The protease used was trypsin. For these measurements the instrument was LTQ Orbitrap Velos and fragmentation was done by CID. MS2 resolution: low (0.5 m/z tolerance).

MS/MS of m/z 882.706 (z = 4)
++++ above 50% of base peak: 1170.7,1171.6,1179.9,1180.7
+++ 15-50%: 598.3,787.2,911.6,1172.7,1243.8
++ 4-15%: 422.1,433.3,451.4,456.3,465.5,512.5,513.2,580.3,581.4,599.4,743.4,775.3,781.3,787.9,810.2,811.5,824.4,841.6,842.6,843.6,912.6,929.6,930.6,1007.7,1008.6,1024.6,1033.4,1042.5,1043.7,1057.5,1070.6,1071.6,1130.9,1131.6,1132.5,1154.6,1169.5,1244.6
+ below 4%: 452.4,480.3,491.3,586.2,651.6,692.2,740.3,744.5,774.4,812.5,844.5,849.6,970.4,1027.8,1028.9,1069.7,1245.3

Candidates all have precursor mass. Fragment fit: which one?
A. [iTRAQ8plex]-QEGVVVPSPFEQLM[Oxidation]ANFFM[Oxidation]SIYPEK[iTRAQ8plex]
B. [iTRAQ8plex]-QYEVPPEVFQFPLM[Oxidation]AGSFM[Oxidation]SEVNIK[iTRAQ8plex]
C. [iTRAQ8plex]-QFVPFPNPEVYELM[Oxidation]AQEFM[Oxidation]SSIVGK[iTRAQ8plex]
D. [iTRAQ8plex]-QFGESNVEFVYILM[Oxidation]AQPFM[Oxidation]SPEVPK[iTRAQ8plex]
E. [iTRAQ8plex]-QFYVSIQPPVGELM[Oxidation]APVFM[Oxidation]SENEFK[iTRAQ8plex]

[iTRAQ8plex]-QFYVSIQPPVGELM[Oxidation]APVFM[Oxidation]SENEFK[iTRAQ8plex], option E. Matching b and y ions: 4 for A, 4 for B, 3 for C, 6 for D and 18 for E.

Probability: 0.99
Assigned peaks: 433.3 [b1]; 451.4 [y1]; 452.4 [y1+i]; 580.3 [b2]; 598.3 [y2]; 599.4 [y2+i]; 743.4 [b3]; 744.5 [b3+i]; 841.6 [y4]; 842.6 [b4]; 843.6 [b4+i]; 911.6 [b5-H2O]; 929.6 [b5]; 930.6 [b5+i]; 1033.4 [y15²⁺]; 1042.5 [b6]; 1043.7 [b6+i]; 1057.5 [y6]; 1170.7 [b7]; 1171.6 [b7+i]; 1179.9 [y18²⁺]; 1243.8 [y19²⁺]